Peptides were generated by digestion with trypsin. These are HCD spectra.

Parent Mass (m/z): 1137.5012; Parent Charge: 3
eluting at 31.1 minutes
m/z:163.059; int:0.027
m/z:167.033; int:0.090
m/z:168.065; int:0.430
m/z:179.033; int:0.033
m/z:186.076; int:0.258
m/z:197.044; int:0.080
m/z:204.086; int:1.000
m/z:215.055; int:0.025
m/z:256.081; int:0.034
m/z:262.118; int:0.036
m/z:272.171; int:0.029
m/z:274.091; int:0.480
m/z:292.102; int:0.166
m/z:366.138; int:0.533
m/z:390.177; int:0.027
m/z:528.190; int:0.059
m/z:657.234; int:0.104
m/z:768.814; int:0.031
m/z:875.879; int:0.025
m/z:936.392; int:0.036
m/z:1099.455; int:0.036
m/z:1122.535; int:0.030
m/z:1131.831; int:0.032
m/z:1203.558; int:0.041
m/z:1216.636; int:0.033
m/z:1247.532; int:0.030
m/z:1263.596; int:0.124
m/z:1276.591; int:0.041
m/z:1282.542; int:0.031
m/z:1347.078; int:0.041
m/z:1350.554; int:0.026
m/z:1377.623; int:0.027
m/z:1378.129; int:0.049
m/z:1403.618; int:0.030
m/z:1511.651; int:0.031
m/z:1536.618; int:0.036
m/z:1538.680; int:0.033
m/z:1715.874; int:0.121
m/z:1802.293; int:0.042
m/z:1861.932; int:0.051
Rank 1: FNQSQLEAEENEQITIADNHYC[Carbamidomethyl]SSGQGQGR (probable)
PTMs: carbamidomethylation on C22
Formula: C139H212N44O55S
Calculated mass: 3409.4865 Da
Measured neutral mass: 3409.482 Da
Stretches of unproven order: F1-N2, S4-Q5, A8-I14, T15-I16, A17-D18, N19-H20, C22-R30
Interpreted peaks: y(9) (936.392), y(10) (1099.455), y(12) (1350.554), y(14) (1536.618), y(14)²⁺ (768.814), y(16)²⁺ (875.879), y(23)²⁺ (1282.542), y(24)²⁺ (1347.078), y(25)²⁺ (1403.618), b(2) (262.118), b(3) (390.177), prec-NH3³⁺ (1131.831)